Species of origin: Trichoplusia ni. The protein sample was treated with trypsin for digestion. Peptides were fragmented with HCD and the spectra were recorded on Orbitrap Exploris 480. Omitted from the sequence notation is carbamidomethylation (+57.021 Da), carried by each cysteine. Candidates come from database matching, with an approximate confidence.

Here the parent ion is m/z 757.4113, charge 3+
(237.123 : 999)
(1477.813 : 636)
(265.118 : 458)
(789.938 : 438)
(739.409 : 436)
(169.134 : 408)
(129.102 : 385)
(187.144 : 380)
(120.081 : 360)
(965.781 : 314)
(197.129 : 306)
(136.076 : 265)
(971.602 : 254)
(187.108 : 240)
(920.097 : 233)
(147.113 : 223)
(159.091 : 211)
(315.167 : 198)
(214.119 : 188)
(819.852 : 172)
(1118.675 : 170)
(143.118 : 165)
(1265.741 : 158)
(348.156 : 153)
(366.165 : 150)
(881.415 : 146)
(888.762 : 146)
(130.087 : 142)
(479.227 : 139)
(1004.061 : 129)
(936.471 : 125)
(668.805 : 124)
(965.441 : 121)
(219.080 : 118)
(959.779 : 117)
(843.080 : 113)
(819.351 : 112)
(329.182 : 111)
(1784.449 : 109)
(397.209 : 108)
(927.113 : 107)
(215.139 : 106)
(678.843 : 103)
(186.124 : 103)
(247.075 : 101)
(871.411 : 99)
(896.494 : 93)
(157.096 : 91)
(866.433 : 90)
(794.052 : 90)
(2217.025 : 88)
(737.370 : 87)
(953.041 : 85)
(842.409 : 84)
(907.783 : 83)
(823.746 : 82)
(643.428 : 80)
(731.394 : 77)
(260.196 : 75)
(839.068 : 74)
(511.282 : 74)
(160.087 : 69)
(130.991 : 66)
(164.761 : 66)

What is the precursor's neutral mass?
Applying (m/z − 1.00728) × 3 yields 2269.212 Da.

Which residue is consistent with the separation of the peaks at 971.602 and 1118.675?
The gap amounts to 147.073; the matching residue is phenylalanine (F) at residue mass 147.068.

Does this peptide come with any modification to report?
No modifications to list.

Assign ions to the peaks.
120.081 → imm(F)
129.102 → y1-H2O
130.087 → y1-NH3
136.076 → imm(Y)
147.113 → y1
186.124 → internal-NV-CO
187.144 → internal-TI-CO
197.129 → internal-TI-H2O
214.119 → internal-NV
215.139 → internal-TI
237.123 → a2
265.118 → b2
315.167 → internal-NVT
329.182 → internal-TIN
348.156 → b3-H2O
366.165 → b3
643.428 → y5
739.409 → y12²⁺
789.938 → y13²⁺
896.494 → y15²⁺
953.041 → y16²⁺
971.602 → y8
1118.675 → y9
1265.741 → y10
1477.813 → y12

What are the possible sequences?
1. TYTINVTPDFFSQLRVLQK (98%)

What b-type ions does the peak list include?
b2 and b3.